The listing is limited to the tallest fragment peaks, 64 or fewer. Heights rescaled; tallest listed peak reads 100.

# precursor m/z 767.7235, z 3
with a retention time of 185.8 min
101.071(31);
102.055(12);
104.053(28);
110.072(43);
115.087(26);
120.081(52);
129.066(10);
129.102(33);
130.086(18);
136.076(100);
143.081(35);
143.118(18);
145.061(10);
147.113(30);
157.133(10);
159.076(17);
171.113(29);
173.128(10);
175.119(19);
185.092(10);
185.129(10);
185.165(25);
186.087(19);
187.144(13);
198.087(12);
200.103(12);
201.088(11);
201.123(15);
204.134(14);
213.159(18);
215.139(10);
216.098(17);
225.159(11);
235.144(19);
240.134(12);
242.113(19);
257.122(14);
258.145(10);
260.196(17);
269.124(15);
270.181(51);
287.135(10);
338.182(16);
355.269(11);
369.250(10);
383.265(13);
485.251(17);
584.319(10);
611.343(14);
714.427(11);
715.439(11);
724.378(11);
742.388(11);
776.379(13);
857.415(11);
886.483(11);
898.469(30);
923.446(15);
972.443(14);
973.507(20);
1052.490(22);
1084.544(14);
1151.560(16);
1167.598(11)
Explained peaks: y(1) +K at 147.113, y(2) +L at 260.196, y(5) +STY at 611.343, y(8) +MGV at 898.469, b(2) +VT at 201.123, b(3) +H at 338.182, b(4) +F at 485.251, b(5) +V at 584.319, b(7) +SA at 742.388, y(1)-H2O at 129.102, y(1)-NH3 at 130.086, b(7)-H2O at 724.378, a(2) at 173.128, VSA-H2O internal at 240.134, VSA internal at 258.145, Imm-M at 104.053, Imm-H at 110.072, Imm-F at 120.081, Imm-Y at 136.076
Peptide matches:
* VTHFVSAMGTTGTIMGVSTYLK	highly likely, 90%
PTMs: none
Elemental formula: C102H165N25O31S2
Calculated mass: 2300.1545 Da
Intensity explained: 40%
Protein: Cysteine synthase (cysM, A0ABR4RA02)
Residues: 176-197
Organism: Bordetella bronchiseptica
Precursor neutral mass: 2300.149 Da

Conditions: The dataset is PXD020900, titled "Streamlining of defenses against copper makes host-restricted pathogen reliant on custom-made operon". Sample organism: Bordetella bronchiseptica. The sample: material: cells; medium: Stainer-Scholte medium. Digestion enzyme: trypsin. What were the spectra measured on? Q Exactive.